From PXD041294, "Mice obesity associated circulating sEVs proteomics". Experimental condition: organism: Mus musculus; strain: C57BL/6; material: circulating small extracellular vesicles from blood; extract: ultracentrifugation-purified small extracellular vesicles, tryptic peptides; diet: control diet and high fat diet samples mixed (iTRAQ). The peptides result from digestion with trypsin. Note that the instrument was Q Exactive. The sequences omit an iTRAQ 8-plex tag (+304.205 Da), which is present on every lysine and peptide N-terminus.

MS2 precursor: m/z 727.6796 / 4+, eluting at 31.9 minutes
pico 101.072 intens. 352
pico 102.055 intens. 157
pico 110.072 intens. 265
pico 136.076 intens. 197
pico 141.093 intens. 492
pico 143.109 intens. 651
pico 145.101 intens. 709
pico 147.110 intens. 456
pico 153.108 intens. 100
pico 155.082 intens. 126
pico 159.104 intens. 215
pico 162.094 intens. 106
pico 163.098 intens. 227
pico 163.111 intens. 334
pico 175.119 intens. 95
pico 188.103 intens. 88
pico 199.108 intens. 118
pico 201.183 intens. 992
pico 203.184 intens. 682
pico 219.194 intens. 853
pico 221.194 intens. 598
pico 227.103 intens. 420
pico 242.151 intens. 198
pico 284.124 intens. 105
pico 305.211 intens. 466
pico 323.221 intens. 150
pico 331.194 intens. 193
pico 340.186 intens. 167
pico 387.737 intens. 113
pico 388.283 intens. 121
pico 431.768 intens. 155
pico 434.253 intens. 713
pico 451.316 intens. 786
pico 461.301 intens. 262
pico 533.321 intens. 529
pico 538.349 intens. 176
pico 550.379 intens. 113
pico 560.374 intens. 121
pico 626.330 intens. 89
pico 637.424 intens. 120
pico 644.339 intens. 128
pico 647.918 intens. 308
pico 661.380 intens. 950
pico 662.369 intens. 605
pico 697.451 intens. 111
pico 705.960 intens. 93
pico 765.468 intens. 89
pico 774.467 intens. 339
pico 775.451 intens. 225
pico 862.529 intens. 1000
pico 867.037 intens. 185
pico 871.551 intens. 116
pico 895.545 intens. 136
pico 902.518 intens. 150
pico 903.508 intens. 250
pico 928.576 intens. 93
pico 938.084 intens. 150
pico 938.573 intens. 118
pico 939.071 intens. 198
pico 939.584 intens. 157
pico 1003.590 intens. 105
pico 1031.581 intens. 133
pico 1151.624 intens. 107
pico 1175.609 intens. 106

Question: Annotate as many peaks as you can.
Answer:
  451.32 y_1
  550.38 y_2
  637.42 y_3
  765.47 y_5
  862.53 y_6
  431.77 y_6^2
  647.92 y_7^2
  697.45 y_8^2
  867.04 y_11^2
  895.55 y_12^2
  939.07 y_13^2
  1003.59 y_14^2
  434.25 b_1
  533.32 b_2
  661.38 b_3
  774.47 b_4
  902.52 b_5
  1031.58 b_6
  1175.61 b_8
  284.12 int(GPE)
  340.19 int(PEL)
  871.55 int(PELVK)
  101.07 Q immonium
  102.06 E immonium
  305.21 tag ion

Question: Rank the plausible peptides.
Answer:
* EVQLQESGPELVKPGASVK (confidence 85%)
* EVQLQQSGPELVKPGASVK with an M+1 precursor (confidence 10%)

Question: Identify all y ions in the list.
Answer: y1, y2, y3, y5, y6, y7, y8, y11, y12, y13 and y14.

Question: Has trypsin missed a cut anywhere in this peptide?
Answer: None.